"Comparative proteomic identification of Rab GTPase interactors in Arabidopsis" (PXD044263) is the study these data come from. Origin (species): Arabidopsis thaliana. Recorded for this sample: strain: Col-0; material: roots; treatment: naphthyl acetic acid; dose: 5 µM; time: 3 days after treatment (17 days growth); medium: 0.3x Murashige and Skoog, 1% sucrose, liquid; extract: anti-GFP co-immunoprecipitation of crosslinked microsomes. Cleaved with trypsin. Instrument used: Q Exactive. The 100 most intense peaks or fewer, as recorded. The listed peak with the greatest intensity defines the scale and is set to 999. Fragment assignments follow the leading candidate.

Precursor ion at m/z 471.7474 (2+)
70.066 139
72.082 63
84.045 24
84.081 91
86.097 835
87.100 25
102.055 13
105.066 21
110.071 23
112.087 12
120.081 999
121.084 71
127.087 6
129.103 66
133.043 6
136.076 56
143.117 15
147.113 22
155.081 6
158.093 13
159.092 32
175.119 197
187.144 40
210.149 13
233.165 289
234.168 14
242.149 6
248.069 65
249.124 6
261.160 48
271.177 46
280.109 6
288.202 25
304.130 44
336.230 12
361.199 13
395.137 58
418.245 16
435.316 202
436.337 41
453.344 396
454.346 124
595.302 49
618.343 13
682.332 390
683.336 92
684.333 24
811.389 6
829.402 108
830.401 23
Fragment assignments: 175.119 -> y1; 288.202 -> y2; 595.302 -> y4; 682.332 -> y5; 829.402 -> y6; 261.160 -> b2; 158.093 -> y1-NH3; 271.177 -> y2-NH3; 418.245 -> y3-NH3; 811.389 -> y6-H2O; 233.165 -> a2; 248.069 -> internal SC[Carbamidomethyl]; 395.137 -> internal FSC[Carbamidomethyl]; 86.097 -> Imm-L/I; 112.087 -> Imm-R-NH3; 120.081 -> Imm-F; 133.043 -> Imm-C(cam); 87.100 -> Imm-L/I isotope; 121.084 -> Imm-F isotope; 234.168 -> a2 isotope; 683.336 -> y5 isotope; 684.333 -> y5 2nd isotope; 830.401 -> y6 isotope
First choice: LFSC[Carbamidomethyl]FIR (0.99)
Mods: carbamidomethylation on C4 | Chemical formula: C44H67N11O10S | Mass error: +1.0 ppm | Intensity explained: 70% | Measured neutral mass: 941.480 Da | Residues whose order the peaks leave open: C4-F5